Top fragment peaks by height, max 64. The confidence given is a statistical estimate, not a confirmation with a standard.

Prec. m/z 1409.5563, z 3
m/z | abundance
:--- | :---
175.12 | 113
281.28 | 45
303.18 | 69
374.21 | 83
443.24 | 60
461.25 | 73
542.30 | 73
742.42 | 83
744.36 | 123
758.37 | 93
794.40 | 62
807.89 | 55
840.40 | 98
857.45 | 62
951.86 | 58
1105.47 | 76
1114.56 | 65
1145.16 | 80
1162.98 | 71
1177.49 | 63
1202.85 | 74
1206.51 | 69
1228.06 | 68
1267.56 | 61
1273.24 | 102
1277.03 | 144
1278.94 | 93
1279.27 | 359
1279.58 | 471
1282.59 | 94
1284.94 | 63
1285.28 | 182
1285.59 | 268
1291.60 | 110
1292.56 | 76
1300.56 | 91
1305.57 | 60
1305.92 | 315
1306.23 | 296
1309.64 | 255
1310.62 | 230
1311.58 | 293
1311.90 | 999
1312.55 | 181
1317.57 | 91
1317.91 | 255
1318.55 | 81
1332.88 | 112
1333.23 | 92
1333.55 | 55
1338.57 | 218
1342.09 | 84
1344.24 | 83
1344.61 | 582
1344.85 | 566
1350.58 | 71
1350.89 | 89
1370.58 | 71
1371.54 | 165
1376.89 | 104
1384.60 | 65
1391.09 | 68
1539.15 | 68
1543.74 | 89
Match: TGGIGDSRPPSFHPHAGGGS(+79.97)QENLDNDT(+79.97)ET(+79.97)DSLVS(+79.97)AQR
Posterior probability: 0.60
Other possibilities: TGGIGDSRPPSFHPHAGGGS(+79.97)QENLDNDT(+79.97)ET(+79.97)DS(+79.97)LVSAQR (0.30)
The peaks do not settle the modification site.
From protein: Segment polarity protein dishevelled homolog DVL-3 (DVL3, Q92997) | Position in protein: 106-143
Labelled peaks, taking the likeliest candidate:
y(1) 175.12
y(2) 303.18
y(3) 374.21
y(4)-H3PO4 443.24
y(5)-H3PO4 542.30
y(7)-H3PO4 742.42
b(8) 744.36
b(16)++ 807.89
y(7) 840.40
y(8)-H3PO4 857.45
b(22)++ 1105.47
b(25)-H2O++ 1267.56
b(13)-H2O 1291.60
b(13) 1309.64
b(26)++ 1333.55
b(27)-H3PO4++ 1342.09
p-H3PO4+++ 1376.89
b(27)++ 1391.09
b(15) 1543.74

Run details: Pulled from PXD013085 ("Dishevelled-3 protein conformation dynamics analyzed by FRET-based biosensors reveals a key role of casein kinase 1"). The biological source of the sample is Homo sapiens. Recorded for this sample: strain: HEK293; material: immunoprecipitated FLAG-DVL3 gel band from cells; genotype: FLAG-DVL3 overexpression; extract: TiO2 phosphopeptide enrichment; method: nanoLC-MS/MS DDA HCD, 65 min gradient. Proteins were subjected to digestion with trypsin. Ion dissociation was performed by HCD.